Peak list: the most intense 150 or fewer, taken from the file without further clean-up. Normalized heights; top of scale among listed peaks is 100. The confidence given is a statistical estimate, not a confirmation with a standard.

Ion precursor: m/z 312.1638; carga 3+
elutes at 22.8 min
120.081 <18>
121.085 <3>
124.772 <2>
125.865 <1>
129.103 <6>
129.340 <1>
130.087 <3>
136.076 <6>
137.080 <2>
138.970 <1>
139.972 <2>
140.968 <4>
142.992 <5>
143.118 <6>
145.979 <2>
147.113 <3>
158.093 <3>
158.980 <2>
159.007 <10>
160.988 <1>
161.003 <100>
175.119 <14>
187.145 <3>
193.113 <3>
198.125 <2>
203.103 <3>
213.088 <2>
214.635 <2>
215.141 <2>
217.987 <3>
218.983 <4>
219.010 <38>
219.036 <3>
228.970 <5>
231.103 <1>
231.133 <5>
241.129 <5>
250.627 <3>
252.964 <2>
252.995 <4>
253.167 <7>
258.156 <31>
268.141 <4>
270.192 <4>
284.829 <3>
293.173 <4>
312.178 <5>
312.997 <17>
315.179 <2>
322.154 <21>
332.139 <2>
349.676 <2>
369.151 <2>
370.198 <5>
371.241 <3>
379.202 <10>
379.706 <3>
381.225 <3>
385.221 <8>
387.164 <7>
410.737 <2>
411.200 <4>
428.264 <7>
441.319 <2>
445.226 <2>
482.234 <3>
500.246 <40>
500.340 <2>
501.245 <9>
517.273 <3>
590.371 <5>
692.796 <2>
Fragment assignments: [(175.119, "y1"), (322.154, "y2"), (411.200, "y6^2"), (270.192, "b2"), (385.221, "b3"), (193.113, "b3^2"), (500.246, "b4"), (250.627, "b4^2"), (158.093, "y1-NH3"), (258.156, "y2-CH4SO"), (371.241, "y3-CH4SO"), (379.202, "y6-CH4SO^2"), (253.167, "b2-NH3"), (482.234, "b4-H2O"), (387.164, "internal-RDD"), (379.706, "y6-CH4SO^2+i"), (501.245, "b4+i")]
Suggested sequence: LRDDIM[+15.9949]R
P(correct): 0.99
Mods: oxidation on M6
Elemental formula: C37H67N13O13S
Error: -0.7 ppm
Intensity explained: 34%
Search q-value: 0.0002
Neutral mass: 933.470 Da
Order not shown by the fragments: none

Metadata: Sample conditions: organism: Metallosphaera javensis; material: whole cells; treatment: none (host monoculture). The protease used was trypsin. Spectra were acquired by HCD fragmentation; the instrument was Orbitrap Exploris 480.